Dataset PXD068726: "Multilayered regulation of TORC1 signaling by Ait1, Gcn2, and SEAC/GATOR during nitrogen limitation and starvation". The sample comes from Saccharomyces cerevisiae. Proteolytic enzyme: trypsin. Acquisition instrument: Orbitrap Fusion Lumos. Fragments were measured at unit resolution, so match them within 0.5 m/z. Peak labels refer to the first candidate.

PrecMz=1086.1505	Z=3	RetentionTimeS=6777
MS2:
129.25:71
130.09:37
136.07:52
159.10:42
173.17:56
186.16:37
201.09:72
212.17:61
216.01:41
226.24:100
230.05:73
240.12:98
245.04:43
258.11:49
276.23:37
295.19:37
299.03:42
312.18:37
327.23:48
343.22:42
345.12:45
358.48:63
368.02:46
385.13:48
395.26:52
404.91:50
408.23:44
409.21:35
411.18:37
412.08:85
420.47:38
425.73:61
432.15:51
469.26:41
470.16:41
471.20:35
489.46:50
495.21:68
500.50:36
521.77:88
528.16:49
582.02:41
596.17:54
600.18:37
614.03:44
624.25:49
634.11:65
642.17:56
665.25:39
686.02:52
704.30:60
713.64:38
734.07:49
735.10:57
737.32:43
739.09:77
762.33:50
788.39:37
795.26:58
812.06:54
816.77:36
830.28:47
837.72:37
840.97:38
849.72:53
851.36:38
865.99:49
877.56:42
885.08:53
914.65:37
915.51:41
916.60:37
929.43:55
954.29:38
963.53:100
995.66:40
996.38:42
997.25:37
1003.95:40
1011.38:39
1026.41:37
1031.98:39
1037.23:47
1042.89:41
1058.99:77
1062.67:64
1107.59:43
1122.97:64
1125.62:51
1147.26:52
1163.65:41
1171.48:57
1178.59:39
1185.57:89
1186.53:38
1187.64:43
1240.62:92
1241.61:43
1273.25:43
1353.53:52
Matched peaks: 276.23 is y2, 634.11 is y5, 762.33 is y6, 996.38 is y8, 1125.62 is y9, 1240.62 is y10, 1353.53 is y11, 1003.95 is y17^2+, 201.09 is b2, 173.17 is a2, 1241.61 is y10 isotope
Leading candidate: AEQGDLDS[+79.9663]PKEPQADELLDEFSKNDEEK - 90%
Mods: phosphorylation on S8
Elemental formula: C133H207N34O59P
Theoretical neutral mass: 3255.3980 Da
Organism: Saccharomyces cerevisiae
Order not shown by the fragments: A1-E2, Q3-E11, P12-L17, F21-S22, N24-E26, E27-K28